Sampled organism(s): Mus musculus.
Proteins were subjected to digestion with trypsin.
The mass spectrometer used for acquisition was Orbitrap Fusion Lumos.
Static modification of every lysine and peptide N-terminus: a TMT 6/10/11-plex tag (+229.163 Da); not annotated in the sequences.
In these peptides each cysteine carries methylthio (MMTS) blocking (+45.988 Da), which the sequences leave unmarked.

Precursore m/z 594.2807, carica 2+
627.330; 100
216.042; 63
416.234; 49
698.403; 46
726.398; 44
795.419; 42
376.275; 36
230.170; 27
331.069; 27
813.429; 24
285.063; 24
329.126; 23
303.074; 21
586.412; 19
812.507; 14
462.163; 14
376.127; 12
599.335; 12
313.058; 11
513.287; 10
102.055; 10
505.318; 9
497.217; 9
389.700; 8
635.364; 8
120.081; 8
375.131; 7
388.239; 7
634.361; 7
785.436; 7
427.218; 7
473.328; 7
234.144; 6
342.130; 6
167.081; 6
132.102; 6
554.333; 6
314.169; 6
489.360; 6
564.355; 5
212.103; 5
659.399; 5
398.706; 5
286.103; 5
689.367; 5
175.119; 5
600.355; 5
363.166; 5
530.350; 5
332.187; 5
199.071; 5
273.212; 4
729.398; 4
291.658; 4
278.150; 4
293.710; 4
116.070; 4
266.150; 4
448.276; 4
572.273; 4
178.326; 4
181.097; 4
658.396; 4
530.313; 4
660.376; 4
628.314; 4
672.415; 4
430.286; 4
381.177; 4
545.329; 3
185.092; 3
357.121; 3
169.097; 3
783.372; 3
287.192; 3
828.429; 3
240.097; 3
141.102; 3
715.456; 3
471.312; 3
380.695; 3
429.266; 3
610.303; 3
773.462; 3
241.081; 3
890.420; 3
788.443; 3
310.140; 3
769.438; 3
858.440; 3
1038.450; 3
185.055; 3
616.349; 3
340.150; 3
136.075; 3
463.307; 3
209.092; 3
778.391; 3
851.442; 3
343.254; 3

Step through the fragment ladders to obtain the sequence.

The uncharged mass of the precursor at m/z 594.2807 (2+) is 1186.547 Da.

y series from the C-terminal end, starting value H2O + H+ (19.018):
y1 132.102: +113.084 = L/I
y2 375.131: +243.029 = Y(+79.97)
y3 462.163: +87.032 = S
Gap from the last y ion to MH+: 725.39 = an unassigned stretch

Take a proton (1.007) as the start and read the b series from the N-terminus:
b1 287.192: +286.185 = G with the terminal +229.16
b2 416.234: +129.042 = E
b3 513.287: +97.053 = P
b4 627.330: +114.043 = N
b5 726.398: +99.068 = V
b6 813.429: +87.031 = S
Final b -> MH+ less water: 356.11 = an unassigned stretch

The assignment is GEPNVSY(ph)I, and calculation gives its mass as 1186.547 Da. Note that the steps do not separate L from I.

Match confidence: near certain, 99%
Matched peaks: 627.330 -> b4; 216.042 -> Imm-Y(ph); 416.234 -> b2; 698.403 -> a5; 726.398 -> b5; 795.419 -> b6-H2O; 230.170 -> intact tag; 813.429 -> b6; 462.163 -> y3; 599.335 -> a4; 513.287 -> b3; 102.055 -> Imm-E; 375.131 -> y2; 388.239 -> a2; 785.436 -> a6; 132.102 -> y1; 357.121 -> y2-H2O; 287.192 -> b1; 610.303 -> b4-NH3; 1038.450 -> b7-H2O; 136.075 -> Imm-Y